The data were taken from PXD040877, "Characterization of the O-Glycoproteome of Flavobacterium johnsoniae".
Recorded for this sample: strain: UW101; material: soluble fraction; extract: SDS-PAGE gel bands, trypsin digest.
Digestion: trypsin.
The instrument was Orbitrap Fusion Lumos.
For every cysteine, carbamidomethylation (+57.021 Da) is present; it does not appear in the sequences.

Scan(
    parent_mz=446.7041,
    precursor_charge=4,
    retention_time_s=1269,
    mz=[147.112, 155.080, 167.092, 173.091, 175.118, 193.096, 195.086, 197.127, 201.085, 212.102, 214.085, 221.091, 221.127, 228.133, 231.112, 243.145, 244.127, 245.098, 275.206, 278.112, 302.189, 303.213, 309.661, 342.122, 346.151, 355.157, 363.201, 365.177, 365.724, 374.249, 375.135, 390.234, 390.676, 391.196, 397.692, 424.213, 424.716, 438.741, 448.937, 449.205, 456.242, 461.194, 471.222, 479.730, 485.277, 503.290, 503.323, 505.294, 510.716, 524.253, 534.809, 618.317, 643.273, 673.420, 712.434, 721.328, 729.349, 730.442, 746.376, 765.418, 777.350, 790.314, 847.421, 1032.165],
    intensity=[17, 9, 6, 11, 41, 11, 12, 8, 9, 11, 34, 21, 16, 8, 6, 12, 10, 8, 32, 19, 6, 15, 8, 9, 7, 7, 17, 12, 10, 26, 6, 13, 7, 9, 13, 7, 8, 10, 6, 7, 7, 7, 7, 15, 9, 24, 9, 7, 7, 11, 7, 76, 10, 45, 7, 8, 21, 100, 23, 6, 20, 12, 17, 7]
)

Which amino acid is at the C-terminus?
Arginine, written R.

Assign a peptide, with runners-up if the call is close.
FM[+15.9949]GHTFAETQDEAKR
Match confidence: secure

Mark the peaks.
y1 175.118
b2-CH4SO 231.112
y4-H2O++ 243.145
b4++ 245.098
y2 303.213
y5++ 309.661
M[+15.9949]GH internal 342.122
y6-NH3++ 365.177
y3 374.249
y7++ 424.213
y8-H2O++ 479.730
y4-H2O 485.277
y4 503.290
b9-H2O++ 510.716
y9++ 524.253
y5 618.317
y6-NH3 729.349
y6 746.376
y7 847.421
Probable co-eluting peptide: YGGLIDKK, charge 2, m/z 447.26; its peaks: y1 147.112, b2 221.091, y2 275.206, b3 278.112, y3 390.234, b4 391.196, y6 673.420, y7 730.442